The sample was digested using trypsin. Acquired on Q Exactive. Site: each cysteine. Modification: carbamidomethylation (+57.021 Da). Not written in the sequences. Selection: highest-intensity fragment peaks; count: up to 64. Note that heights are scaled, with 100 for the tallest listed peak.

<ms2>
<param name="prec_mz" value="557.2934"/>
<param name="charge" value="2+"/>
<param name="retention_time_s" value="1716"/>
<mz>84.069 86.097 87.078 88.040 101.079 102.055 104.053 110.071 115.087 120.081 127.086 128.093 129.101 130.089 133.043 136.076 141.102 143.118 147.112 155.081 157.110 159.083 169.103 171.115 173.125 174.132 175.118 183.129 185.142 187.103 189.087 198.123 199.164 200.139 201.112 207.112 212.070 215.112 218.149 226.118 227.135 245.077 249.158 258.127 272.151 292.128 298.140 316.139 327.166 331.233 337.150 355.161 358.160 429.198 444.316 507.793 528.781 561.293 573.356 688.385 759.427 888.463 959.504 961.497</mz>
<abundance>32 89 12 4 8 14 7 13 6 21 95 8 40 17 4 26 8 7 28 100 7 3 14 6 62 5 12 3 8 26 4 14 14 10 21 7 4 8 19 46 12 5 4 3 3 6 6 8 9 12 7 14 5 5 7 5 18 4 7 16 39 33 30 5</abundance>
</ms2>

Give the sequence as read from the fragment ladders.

Precursor: m/z 557.2934; charge: 2+; neutral mass: 1112.572 Da.

Here is the y series, read from the C-terminus and starting from water plus a proton (19.018):
y1 147.112: +128.094 = K
y2 218.149: +71.037 = A
y3 331.233: +113.084 = L/I
y4 444.316: +113.083 = L/I
y5 573.356: +129.040 = E
y6 688.385: +115.029 = D
y7 759.427: +71.042 = A
y8 888.463: +129.036 = E
y9 959.504: +71.041 = A
From the last y ion up to MH+: 154.08 = tentatively G + P, order unknown

The b series goes from the N-terminus, and its starting value is a proton (1.007):
b2 155.081: +154.074 = tentatively G + P, order unknown
b3 226.118: +71.037 = A
b4 355.161: +129.043 = E

Partial sequence: [gap 154.074]AEADELLAK. L = Leu or Ile.

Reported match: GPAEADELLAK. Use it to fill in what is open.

154.074 = GP (calculated 154.074)
Its calculated mass is 1112.571 Da, and the precursor gives 1112.572.

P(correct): 99%
Peak assignments:
147.11 → y1
218.15 → y2
331.23 → y3
444.32 → y4
573.36 → y5
688.39 → y6
759.43 → y7
888.46 → y8
959.50 → y9
528.78 → y10^2
155.08 → b2
226.12 → b3
355.16 → b4
129.10 → y1-18
200.14 → y2-18
337.15 → b4-18
127.09 → a2
198.12 → a3
327.17 → a4
245.08 → int. DE
298.14 → int. PAE
358.16 → int. DEL
429.20 → int. ADEL
86.10 → imm L/I
88.04 → imm D
102.06 → imm E